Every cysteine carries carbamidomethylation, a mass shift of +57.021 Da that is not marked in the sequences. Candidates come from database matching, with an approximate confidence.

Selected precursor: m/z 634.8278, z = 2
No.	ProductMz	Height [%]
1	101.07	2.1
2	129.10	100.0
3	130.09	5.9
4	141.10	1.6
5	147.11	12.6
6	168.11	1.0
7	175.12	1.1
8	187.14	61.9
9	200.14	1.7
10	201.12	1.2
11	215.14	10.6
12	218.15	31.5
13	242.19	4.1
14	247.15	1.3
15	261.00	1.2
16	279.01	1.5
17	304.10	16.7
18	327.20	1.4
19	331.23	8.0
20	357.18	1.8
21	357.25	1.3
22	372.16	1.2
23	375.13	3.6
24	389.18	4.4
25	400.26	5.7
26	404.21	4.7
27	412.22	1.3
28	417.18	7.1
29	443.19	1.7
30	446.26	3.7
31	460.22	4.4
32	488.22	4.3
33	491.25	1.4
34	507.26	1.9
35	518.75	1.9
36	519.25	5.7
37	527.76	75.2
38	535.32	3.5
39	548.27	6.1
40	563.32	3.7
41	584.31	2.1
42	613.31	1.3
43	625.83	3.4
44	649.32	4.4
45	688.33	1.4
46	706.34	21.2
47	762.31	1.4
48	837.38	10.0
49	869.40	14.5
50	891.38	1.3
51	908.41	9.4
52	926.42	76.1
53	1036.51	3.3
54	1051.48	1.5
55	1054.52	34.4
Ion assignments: 129.10 [y1-H2O], 130.09 [y1-NH3], 147.11 [y1], 187.14 [a2], 200.14 [y2-H2O], 201.12 [y2-NH3], 215.14 [b2], 218.15 [y2], 242.19 [internal IK], 400.26 [b4], 404.21 [y4], 491.25 [y5], 518.75 [y11-H2O++], 519.25 [y11-NH3++], 527.76 [y11++], 535.32 [a5], 548.27 [y6], 563.32 [b5], 584.31 [y12++], 625.83 [parent-H2O++], 649.32 [y7], 688.33 [y8-H2O], 706.34 [y8], 869.40 [y9], 908.41 [y10-H2O], 926.42 [y10], 1036.51 [y11-H2O], 1054.52 [y11]
Call: TIKGYGTGSGEAK
Confidence: 99%
Elemental formula: C54H89N15O20
Theoretical neutral mass: 1267.6408 Da
Precursor mass error: +0.2 ppm
Share of listed intensity explained: 85%
Bonds covered: 11 of 12
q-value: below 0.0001
Source protein: Pyruvate dehydrogenase E1 component (aceE, Q59637)
Location: 385-397
Order not shown by the fragments: G10-E11

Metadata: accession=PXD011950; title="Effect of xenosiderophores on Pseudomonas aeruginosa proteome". The sample was sourced from Pseudomonas aeruginosa PAO1. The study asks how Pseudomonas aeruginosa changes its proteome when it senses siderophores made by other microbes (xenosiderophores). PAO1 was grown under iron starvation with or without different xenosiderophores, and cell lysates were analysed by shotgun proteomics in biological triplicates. Recorded for this sample: strain: PAO1; material: cell lysate; medium: iron-starvation medium. The proteins had been digested by trypsin. The instrument was Q Exactive.